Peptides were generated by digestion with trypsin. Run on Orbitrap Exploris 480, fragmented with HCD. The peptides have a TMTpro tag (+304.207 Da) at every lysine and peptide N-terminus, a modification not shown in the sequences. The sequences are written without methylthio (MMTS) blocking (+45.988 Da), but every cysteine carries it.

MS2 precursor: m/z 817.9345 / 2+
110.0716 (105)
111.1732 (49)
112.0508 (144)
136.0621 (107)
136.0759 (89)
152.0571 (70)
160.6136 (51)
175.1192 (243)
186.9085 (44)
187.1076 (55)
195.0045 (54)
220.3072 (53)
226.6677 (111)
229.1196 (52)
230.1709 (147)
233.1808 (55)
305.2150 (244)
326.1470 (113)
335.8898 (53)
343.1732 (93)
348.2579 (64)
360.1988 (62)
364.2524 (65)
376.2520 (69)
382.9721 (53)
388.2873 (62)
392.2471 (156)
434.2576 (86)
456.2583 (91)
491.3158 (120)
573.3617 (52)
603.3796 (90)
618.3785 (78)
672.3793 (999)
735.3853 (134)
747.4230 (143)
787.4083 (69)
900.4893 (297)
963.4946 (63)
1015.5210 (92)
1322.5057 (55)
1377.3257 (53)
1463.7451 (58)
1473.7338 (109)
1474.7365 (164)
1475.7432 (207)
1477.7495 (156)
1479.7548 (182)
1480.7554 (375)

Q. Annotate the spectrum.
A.
ion	m/z
y(1) +R	175.1192
y(3) +GQ	360.1988
y(7)	672.3793
y(8) +D	787.4083
y(9) +I	900.4893
y(10) +D	1015.5210
b(1) +S	392.2471
b(2) +V	491.3158
b(4) +ED	735.3853
b(6) +ID	963.4946
y(3)-NH3	343.1732
y(4)-NH3	456.2583
a(1)	364.2524
int VE	229.1196
whole tag	305.2150

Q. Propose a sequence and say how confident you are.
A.
  SVEDIDAGAIGQR 0.99

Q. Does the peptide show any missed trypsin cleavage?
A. No site was missed.